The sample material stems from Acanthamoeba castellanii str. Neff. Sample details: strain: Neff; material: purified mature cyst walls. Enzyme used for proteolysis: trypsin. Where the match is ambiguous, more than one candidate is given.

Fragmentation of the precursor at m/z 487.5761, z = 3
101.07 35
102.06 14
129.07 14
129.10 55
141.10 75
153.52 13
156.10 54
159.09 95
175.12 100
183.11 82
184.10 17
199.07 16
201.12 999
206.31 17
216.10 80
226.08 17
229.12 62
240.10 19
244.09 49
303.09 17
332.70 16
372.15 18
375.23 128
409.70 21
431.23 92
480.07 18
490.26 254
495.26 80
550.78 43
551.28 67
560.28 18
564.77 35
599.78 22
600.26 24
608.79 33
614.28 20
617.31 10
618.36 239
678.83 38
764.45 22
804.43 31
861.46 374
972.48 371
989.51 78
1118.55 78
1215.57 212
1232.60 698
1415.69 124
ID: DLNEQGWKDTVR - 99%
Error: +0.6 ppm
Matched intensity: 85%
Protein match: Twinarginine translocation pathway protein, putative (ACA1_068450, L8HFQ2)
Location: 481-492
Taxon: Acanthamoeba castellanii
Precursor neutral mass: 1459.706 Da
Termini: one end was not made by the enzyme
Order taken from the database: D1-L2, T10-V11
Explained peaks: a2 at 201.12; y10 at 1232.60; y7 at 861.46; y8-NH3 at 972.48; y4 at 490.26; y5 at 618.36; y10-NH3 at 1215.57; y3 at 375.23; y1 at 175.12; imm(W) at 159.09; y7++ at 431.23; y8++ at 495.26; int NE-CO at 216.10; y9 at 1118.55; y8 at 989.51; y9-NH3++ at 551.28; b2 at 229.12; int NE at 244.09; y9-H2O++ at 550.78; imm(Q) at 101.07; y6 at 804.43; b5 at 600.26; int NEQ at 372.15; int NE-H2O at 226.08; imm(E) at 102.06